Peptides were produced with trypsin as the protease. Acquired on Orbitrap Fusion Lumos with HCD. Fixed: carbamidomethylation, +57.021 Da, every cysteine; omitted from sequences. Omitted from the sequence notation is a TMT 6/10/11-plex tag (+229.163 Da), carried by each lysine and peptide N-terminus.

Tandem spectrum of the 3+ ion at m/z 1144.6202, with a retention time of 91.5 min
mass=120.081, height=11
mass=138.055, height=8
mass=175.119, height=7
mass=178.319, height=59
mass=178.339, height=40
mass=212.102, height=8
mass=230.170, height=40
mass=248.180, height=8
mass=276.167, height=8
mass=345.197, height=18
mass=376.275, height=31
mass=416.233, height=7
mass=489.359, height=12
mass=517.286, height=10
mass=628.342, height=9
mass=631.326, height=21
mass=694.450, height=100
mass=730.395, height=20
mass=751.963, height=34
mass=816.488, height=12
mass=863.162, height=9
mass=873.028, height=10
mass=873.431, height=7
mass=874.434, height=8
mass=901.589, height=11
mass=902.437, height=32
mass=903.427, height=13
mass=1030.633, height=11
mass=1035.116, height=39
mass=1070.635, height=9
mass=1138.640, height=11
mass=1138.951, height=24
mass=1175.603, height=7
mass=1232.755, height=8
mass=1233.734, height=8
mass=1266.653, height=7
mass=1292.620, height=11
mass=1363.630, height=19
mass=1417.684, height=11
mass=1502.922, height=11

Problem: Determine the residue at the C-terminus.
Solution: Lysine [K].

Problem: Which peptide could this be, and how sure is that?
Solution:
1. DATNVGDEGGFAPNILEN(+0.98)KEGLELLK [99%]

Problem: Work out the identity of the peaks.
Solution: {"694.450": "y8++", "230.170": "whole tag", "1035.116": "y14++", "751.963": "y9++", "902.437": "b7+", "376.275": "y1+", "1138.951": "precursor-NH3+++", "631.326": "b4+", "730.395": "b5+", "1363.630": "b12+", "345.197": "b1+", "489.359": "y2+", "816.488": "y10++", "120.081": "immonium F", "1030.633": "y7+", "901.589": "y6+", "1502.922": "y9+", "517.286": "b3+", "873.028": "y11++", "1070.635": "y15++", "212.102": "internal-PN", "416.233": "b2+"}

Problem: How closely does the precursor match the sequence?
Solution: By calculation the m/z is 1144.6219, which means an error of -1.5 ppm.

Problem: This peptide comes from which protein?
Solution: Alpha-enolase (ENO1, P06733), residues 203 to 228.

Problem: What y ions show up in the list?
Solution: y1, y2, y6, y7, y8, y9, y10, y11, y14 and y15.

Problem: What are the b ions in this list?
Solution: b1, b2, b3, b4, b5, b7 and b12.